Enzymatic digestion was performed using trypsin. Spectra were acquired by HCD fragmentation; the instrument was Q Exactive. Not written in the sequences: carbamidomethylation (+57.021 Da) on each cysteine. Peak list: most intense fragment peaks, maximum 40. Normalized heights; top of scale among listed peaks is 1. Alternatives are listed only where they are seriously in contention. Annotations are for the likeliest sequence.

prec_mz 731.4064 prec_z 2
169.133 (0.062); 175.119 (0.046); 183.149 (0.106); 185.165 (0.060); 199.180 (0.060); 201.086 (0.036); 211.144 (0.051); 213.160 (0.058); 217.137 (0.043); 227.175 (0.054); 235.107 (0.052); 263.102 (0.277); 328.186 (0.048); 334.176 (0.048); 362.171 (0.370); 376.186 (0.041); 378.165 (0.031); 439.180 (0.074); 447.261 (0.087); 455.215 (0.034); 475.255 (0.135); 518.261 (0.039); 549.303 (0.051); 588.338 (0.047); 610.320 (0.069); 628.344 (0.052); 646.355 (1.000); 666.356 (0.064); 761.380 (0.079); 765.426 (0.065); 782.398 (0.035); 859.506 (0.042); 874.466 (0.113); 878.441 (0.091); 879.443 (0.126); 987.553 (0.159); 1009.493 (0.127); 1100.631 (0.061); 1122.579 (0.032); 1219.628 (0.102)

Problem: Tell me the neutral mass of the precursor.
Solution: Multiplying (m/z − 1.00728) by 2 gives a neutral mass of 1460.798 Da.

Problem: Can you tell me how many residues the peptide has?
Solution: Number of residues: 13.

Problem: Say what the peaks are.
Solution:
ion	m/z
y5+	549.303
y6+	646.355
y7+	761.380
y8+	874.466
y9+	987.553
y10+	1100.631
b2+	263.102
b3+	362.171
b4+	475.255
b5+	588.338
y6-H2O+	628.344
a2+	235.107
a3+	334.176
a4+	447.261
internal VI-CO	185.165
internal II-CO	199.180
internal VI	213.160
internal II	227.175
internal DVI	328.186

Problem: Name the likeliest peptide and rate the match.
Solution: FDVIIIDPPSFAK - high

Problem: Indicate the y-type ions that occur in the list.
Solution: y5, y6, y7, y8, y9 and y10.

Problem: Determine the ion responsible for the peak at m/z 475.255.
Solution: The peak at m/z 475.255 is assigned to b4+, which represents the first 4 residues (FDVI), charge 1+.